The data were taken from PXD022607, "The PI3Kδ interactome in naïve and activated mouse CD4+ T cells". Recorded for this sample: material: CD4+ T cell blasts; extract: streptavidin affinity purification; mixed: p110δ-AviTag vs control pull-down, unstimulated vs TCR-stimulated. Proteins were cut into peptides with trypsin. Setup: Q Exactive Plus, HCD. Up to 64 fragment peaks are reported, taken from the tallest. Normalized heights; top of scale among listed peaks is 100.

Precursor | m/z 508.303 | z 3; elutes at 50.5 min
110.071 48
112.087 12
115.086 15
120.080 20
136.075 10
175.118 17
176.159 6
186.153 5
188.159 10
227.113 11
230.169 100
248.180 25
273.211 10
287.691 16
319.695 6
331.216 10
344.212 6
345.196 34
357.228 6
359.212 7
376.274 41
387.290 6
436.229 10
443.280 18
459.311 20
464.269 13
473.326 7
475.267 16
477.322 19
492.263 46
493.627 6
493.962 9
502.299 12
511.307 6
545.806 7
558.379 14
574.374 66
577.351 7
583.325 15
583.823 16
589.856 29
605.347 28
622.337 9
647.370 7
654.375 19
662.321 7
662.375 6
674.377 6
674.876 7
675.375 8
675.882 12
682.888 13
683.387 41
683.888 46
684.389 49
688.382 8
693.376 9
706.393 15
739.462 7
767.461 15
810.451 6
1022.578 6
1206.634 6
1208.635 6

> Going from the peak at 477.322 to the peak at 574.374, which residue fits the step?
They sit 97.052 apart, and that matches proline (P) (residue mass 97.053).

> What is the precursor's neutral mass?
Applying (m/z − 1.00728) × 3 yields 1521.887 Da.

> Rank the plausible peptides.
1. (tmt)-DFITSRPTK(tmt) (prob. 99%)

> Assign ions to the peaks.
{"230.169": "cleaved tag", "574.374": "y3", "492.263": "b2", "376.274": "y1", "345.196": "b1", "589.856": "y8++", "605.347": "b3", "459.311": "y2-H2O", "120.080": "Imm-F", "477.322": "y2", "475.267": "b6++", "287.691": "y3++", "706.393": "b4", "464.269": "a2", "502.299": "precursor-H2O+++", "112.087": "Imm-R-NH3", "688.382": "b4-H2O", "577.351": "a3", "357.228": "y4-NH3++"}

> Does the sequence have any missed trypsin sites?
Missed cleavages: none.

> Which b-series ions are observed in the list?
b1, b2, b3, b4 and b6.

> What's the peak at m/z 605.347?
The ion observed at m/z 605.347 is b3. It represents the first 3 residues (DFI), charge 1+.